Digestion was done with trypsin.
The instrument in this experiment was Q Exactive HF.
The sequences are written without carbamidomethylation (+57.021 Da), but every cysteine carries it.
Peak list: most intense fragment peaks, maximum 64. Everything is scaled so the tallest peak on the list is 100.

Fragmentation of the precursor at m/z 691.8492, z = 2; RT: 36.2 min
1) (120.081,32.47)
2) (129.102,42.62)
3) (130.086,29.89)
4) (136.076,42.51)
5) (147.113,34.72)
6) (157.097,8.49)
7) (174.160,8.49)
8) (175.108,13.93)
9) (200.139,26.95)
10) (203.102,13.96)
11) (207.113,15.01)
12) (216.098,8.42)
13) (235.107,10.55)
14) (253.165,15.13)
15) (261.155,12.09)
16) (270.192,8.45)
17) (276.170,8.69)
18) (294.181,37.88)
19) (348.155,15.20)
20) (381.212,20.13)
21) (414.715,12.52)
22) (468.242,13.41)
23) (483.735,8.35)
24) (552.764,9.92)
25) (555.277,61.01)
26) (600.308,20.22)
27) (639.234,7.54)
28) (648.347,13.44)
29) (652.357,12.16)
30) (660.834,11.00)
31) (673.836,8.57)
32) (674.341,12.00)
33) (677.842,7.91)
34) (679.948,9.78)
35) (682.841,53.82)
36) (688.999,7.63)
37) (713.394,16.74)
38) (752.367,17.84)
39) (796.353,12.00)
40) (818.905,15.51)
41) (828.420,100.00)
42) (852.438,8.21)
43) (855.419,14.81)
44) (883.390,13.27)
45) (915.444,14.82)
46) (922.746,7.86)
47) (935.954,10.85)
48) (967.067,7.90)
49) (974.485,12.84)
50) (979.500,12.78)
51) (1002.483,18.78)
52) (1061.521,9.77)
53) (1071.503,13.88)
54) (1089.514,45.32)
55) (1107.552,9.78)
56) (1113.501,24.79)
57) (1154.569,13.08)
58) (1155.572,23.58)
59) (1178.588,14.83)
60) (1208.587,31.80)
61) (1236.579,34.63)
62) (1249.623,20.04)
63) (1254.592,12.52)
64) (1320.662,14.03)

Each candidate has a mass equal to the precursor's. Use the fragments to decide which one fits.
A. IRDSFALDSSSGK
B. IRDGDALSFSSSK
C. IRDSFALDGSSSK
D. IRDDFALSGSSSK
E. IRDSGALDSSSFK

Pick E, IRDSGALDSSSFK. The matched b and y ions number 4 for A, 7 for B, 4 for C, 4 for D and 15 for E.

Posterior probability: 99%
Marked peaks: 147.11 -> y1, 294.18 -> y2, 381.21 -> y3, 468.24 -> y4, 555.28 -> y5, 1113.50 -> y11, 270.19 -> b2, 600.31 -> b6, 713.39 -> b7, 828.42 -> b8, 414.72 -> b8^2+, 915.44 -> b9, 1002.48 -> b10, 1089.51 -> b11, 1236.58 -> b12, 129.10 -> y1-H2O, 130.09 -> y1-NH3, 276.17 -> y2-H2O, 253.17 -> b2-NH3, 1071.50 -> b11-H2O, 974.49 -> a10, 1061.52 -> a11, 1208.59 -> a12, 682.84 -> precursor-H2O^2+, 207.11 -> int SF-CO, 216.10 -> int SGA, 235.11 -> int SF, 120.08 -> imm(F)